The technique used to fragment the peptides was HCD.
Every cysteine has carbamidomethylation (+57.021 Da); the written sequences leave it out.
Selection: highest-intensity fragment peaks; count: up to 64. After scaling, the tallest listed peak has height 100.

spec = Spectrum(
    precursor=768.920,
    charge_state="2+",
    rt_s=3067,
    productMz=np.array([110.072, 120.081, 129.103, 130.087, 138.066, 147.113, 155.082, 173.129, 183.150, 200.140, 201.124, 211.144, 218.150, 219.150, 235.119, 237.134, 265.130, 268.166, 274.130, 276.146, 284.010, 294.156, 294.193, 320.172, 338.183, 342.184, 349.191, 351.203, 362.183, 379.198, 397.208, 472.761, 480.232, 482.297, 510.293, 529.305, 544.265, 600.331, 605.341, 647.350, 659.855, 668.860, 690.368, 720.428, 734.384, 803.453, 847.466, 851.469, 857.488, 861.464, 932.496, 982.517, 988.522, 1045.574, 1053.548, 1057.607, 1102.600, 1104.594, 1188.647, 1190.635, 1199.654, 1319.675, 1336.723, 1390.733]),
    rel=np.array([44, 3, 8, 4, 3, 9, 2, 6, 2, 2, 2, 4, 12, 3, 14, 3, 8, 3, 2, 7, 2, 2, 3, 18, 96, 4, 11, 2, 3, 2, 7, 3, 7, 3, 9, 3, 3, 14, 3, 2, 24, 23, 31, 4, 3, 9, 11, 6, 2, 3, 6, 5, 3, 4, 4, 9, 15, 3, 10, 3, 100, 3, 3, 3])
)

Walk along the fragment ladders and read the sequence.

The precursor has m/z 768.920 and charge 2+, which gives a neutral mass of 1535.825 Da.

y series, C-terminal end first, starting from the mass of water plus a proton (19.018):
y1 147.113: +128.095 = K
y2 218.150: +71.037 = A
y3 349.191: +131.041 = M
y4 480.232: +131.041 = M
y6 690.368: +210.136 = a gap (could be L/I + P, in either order)
y7 803.453: +113.085 = L/I
y8 932.496: +129.043 = E
y9 1045.574: +113.078 = L/I
y10 1102.600: +57.026 = G
y11 1199.654: +97.054 = P
y12 1336.723: +137.069 = H
MH+ - last y ion: 200.11 = a gap (could be L/I + S, or T + V, in either order)

Take a proton (1.007) as the start and read the b series from the N-terminus:
b2 201.124: +200.117 = a gap (could be L/I + S, or T + V, in either order)
b3 338.183: +137.059 = H
b? 605.341: +267.158 = a gap of unknown composition
b? 734.384: +129.043 = E
b? 847.466: +113.082 = L/I
b? 1057.607: +210.141 = a gap (could be L/I + P, in either order)
b? 1188.647: +131.040 = M
b? 1319.675: +131.028 = M
From: last b ion; to: whole peptide (MH+ - H2O); difference: 199.15 = a gap (could be A + K, in either order)

The steps fix <200.117>HPGLEL<210.141>MMAK, where a mass stands for residues that they leave open. L is written for L/I.

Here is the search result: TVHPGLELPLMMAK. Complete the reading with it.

The gap of 200.117 is TV, calculated 200.116.
The gap of 210.141 is PL, calculated 210.137.
Its calculated mass is 1535.820 Da, and the precursor gives 1535.825.

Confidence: 99%
Fragment matches: [(110.072, "immonium H"), (129.103, "y1-H2O"), (130.087, "y1-NH3"), (147.113, "y1"), (155.082, "internal-PG"), (173.129, "a2"), (183.150, "internal-LP-CO"), (200.140, "y2-H2O"), (201.124, "b2"), (211.144, "internal-LP"), (218.150, "y2"), (235.119, "internal-HP"), (237.134, "internal-VH"), (268.166, "internal-PGL"), (320.172, "b3-H2O"), (338.183, "b3"), (342.184, "internal-PLM"), (349.191, "y3"), (397.208, "internal-PGLE"), (472.761, "b9++"), (480.232, "y4"), (510.293, "internal-PGLEL"), (529.305, "b10++"), (544.265, "internal-PLMMA"), (600.331, "y11++"), (605.341, "b6"), (659.855, "y12-H2O++"), (668.860, "y12++"), (690.368, "y6"), (734.384, "b7"), (803.453, "y7"), (847.466, "b8"), (932.496, "y8"), (1045.574, "y9"), (1057.607, "b10"), (1102.600, "y10"), (1188.647, "b11"), (1199.654, "y11"), (1319.675, "b12"), (1336.723, "y12"), (1390.733, "b13")]